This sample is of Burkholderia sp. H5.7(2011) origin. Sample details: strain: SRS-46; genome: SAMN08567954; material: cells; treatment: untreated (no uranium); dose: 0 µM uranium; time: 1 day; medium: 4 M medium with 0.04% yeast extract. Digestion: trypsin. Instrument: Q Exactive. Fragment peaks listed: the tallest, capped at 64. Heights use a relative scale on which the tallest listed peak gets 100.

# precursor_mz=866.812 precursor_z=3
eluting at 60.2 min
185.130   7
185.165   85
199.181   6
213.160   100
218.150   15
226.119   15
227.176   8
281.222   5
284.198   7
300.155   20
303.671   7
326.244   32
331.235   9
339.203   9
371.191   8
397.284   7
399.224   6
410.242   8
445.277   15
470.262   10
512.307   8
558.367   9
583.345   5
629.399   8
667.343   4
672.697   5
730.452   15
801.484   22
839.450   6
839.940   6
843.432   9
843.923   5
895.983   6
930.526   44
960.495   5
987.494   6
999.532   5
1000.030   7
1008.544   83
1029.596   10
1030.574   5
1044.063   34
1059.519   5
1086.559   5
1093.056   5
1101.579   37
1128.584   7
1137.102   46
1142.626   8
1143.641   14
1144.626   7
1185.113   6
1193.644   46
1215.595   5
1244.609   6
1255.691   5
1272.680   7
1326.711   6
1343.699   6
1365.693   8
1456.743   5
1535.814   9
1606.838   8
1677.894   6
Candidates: no confident match
Measured neutral mass: 2597.414 Da